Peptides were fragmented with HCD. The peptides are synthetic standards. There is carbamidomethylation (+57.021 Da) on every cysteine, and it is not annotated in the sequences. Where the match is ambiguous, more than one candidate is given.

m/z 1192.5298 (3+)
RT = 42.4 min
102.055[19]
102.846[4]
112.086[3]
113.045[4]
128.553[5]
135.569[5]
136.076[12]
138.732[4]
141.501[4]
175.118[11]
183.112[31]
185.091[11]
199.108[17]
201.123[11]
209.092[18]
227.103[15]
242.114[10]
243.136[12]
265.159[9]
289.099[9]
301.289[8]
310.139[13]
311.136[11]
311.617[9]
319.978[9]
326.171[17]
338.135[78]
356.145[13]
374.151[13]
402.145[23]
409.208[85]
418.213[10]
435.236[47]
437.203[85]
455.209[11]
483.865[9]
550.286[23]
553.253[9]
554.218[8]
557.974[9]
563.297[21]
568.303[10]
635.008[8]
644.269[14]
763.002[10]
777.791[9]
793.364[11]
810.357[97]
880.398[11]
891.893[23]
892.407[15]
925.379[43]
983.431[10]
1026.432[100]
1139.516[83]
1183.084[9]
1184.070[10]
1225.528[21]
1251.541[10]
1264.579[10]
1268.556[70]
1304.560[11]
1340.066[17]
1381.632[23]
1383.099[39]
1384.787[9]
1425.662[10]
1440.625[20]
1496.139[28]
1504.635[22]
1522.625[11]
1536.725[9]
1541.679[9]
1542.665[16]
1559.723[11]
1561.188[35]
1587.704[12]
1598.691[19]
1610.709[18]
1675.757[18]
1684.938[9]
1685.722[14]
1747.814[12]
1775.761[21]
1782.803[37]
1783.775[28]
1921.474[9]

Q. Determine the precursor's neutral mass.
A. The expression (m/z − 1.00728) × 3 evaluates to 3574.568 Da.

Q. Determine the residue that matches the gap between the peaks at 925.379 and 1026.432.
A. The peaks are 101.053 apart, matching threonine (T) with residue mass 101.048.

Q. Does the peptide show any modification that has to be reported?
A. No, nothing to report.

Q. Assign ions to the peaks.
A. 175.118 y1, 435.236 y3, 563.297 y4, 810.357 y6, 925.379 y7, 1026.432 y8, 1139.516 y9, 1268.556 y10, 1381.632 y11, 1541.679 y12, 1598.691 y13, 1685.722 y14, 891.893 y15^2, 1225.528 y20^2, 1383.099 y23^2, 1440.625 y24^2, 1504.635 y25^2, 1561.188 y26^2, 1610.709 y27^2, 227.103 b2, 356.145 b3, 455.209 b4, 568.303 b5, 418.213 y3-NH3, 1251.541 y10-NH3, 1496.139 y25-NH3^2, 209.092 b2-H2O, 338.135 b3-H2O, 437.203 b4-H2O, 550.286 b5-H2O, 793.364 b7-H2O, 880.398 b8-H2O, 1587.704 b13-H2O, 102.055 a1, 199.108 a2, 183.112 internal-SL-H2O, 185.091 internal-PS, 201.123 internal-SL, 242.114 internal-PSG, 243.136 internal-LE, 289.099 internal-CQ, 326.171 internal-PEV, 402.145 internal-PSGC, 644.269 internal-PSGCLE, 112.086 imm R-NH3, 136.076 imm Y

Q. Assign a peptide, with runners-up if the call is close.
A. EPEVLQDSLDRCYSTPSGCLELTDSCQPYR
Certainty: secure, 99%

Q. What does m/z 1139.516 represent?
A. m/z 1139.516 represents y9, namely the last 9 residues (LTDSCQPYR), charge 1+.